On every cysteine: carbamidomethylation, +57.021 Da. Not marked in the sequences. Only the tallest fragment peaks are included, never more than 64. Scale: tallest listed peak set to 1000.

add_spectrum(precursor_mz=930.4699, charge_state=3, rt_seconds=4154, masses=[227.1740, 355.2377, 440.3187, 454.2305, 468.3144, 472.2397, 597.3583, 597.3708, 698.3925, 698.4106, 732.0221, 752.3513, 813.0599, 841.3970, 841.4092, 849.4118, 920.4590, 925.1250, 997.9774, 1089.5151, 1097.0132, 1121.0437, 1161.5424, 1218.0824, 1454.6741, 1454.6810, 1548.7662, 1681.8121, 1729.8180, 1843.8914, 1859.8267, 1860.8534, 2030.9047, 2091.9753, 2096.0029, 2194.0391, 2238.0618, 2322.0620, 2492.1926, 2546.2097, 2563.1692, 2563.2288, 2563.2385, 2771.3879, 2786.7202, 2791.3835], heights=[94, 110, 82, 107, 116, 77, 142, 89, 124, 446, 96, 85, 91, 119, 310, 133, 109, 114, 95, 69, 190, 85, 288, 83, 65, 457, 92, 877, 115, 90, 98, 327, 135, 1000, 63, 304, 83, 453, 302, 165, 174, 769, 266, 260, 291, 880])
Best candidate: IIAGLETPDAGNIVFHGEDVSQHDVR, probable
Chemical formula: C121H189N35O41
Theoretical neutral mass: 2788.3780 Da
Explained intensity: 40%
Cleavages seen: 7 of 25
Observed mass: 2788.388 Da
Residues whose order the peaks leave open: D9-R26
Annotated peaks:
b2: 227.17
b4: 355.24
b5: 468.31
b6: 597.36
b7: 698.41
y18 2+: 997.98
y20 2+: 1097.01
y21 2+: 1161.54
y22 2+: 1218.08
y19: 2091.98
y21: 2322.06
y23: 2492.19
y24-NH3: 2546.21
y24: 2563.23

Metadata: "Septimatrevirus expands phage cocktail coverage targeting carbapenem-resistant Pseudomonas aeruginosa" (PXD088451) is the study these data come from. Enzymatic digestion was performed using trypsin. Recorded on timsTOF HT.